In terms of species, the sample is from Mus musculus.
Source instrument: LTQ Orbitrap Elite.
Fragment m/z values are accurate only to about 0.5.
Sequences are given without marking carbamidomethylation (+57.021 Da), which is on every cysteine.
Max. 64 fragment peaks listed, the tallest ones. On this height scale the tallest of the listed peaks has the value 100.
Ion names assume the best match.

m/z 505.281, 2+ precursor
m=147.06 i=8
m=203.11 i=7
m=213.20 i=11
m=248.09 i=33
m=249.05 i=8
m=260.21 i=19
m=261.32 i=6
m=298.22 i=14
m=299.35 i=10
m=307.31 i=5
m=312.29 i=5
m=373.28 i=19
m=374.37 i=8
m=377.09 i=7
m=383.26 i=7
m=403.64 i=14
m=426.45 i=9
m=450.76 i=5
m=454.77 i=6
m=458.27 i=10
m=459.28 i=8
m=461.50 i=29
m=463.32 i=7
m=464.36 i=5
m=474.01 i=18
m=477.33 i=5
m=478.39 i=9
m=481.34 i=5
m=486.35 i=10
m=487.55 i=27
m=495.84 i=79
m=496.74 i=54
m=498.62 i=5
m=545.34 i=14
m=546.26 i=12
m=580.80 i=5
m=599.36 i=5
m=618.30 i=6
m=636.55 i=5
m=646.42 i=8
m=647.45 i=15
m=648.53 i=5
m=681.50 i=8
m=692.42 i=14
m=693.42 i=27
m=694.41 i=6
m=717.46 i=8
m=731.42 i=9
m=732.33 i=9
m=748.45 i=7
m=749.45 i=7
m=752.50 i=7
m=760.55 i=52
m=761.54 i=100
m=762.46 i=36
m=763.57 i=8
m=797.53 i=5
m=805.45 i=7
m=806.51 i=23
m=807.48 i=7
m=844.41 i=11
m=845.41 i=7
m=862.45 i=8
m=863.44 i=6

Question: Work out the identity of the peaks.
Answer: y1 (147.06); y2 (248.09); b2 (260.21); b3 (373.28); prec-H2O++ (495.84)

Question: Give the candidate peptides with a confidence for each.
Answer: MKLKCTTK
P(correct): 85%

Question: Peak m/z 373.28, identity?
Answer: m/z 373.28 = b3; the first 3 residues (MKL), charge 1+.

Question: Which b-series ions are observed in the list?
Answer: b2 and b3.